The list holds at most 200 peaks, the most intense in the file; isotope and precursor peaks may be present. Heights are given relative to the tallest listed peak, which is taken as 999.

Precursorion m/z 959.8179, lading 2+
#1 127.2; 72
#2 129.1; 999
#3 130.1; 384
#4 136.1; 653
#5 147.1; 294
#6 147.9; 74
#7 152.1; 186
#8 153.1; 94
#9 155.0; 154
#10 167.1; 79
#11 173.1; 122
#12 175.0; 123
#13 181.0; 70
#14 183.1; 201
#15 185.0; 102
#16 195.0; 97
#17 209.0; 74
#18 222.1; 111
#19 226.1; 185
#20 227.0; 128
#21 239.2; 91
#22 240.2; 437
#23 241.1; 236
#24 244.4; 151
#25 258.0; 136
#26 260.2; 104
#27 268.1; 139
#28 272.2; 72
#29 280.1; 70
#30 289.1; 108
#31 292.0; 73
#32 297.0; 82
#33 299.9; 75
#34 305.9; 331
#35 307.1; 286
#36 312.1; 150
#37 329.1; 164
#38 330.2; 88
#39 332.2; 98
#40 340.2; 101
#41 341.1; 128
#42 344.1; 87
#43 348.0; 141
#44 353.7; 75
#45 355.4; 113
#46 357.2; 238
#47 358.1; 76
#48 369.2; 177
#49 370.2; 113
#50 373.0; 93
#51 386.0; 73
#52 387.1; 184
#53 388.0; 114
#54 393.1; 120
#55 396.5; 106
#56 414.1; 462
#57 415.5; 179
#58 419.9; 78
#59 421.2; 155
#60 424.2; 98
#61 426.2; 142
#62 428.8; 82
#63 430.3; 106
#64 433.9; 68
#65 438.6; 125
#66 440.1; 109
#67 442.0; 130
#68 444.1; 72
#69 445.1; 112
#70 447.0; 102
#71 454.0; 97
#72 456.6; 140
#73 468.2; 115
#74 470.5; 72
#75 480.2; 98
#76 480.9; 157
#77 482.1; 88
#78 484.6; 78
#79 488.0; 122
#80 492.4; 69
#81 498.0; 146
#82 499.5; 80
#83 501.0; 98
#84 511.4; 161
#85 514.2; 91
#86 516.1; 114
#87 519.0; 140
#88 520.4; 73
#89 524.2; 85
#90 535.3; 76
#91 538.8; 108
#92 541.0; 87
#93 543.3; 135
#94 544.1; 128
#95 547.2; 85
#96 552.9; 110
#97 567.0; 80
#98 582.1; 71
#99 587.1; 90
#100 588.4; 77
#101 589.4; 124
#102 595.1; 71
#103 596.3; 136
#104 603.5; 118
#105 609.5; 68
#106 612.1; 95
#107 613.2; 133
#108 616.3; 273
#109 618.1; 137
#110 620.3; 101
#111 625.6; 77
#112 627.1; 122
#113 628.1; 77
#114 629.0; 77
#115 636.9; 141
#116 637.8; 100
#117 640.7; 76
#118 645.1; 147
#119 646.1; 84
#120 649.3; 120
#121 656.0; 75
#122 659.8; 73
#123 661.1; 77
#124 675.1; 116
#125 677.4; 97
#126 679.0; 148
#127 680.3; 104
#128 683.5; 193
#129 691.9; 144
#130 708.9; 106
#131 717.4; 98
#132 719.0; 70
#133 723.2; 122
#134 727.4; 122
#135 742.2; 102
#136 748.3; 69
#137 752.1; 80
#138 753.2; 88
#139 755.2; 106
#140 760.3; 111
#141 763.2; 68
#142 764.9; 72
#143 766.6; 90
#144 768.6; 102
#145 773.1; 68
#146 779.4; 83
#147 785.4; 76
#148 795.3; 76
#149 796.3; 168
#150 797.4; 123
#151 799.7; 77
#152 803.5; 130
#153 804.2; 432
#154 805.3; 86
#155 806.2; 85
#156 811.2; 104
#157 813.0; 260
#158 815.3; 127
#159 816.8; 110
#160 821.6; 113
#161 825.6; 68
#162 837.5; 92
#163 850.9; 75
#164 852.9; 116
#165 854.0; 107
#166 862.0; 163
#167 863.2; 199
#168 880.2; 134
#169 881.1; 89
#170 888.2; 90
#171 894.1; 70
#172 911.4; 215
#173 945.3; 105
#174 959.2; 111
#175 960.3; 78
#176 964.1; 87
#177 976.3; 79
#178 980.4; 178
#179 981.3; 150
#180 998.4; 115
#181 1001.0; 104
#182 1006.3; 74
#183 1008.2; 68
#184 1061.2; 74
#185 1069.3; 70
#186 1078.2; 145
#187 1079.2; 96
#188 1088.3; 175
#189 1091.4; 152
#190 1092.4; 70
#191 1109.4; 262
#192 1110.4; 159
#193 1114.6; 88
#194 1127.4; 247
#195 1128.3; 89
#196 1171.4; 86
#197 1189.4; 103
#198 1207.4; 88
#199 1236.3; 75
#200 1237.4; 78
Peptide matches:
1. EEEKES(+79.97)DS(+79.97)DS(+79.97)EGPIK (99%)
PTMs: phosphorylation on S6, phosphorylation on S8 and phosphorylation on S10
Formula: C67H110N17O42P3
Calculated monoisotopic mass: 1917.6207 Da
Mass error: +0.3 ppm
Share of listed intensity explained: 10%
Bonds covered: 7 of 14
Protein: Phosphatase and actin regulator 4 (Phactr4, Q501J7)
Residues: 498-512
Precursor neutral mass: 1917.621 Da
Peak annotations:
mz,ion
129.1,y1-H2O
147.1,y1
260.2,y2
357.2,y3
358.1,y3 iso1
414.1,y4
516.1,b4
543.3,y5
645.1,b5
795.3,b6-NH3

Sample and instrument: Sample source (organism): Mus musculus. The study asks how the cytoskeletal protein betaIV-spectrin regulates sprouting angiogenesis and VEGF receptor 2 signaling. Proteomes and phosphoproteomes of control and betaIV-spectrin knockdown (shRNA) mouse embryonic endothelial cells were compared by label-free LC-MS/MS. Conditions of this sample: material: endothelial cells; extract: phosphopeptide enrichment, TiO2. Which instrument? Orbitrap Fusion Lumos. Low-resolution MS/MS; allow 0.5 m/z on fragment masses.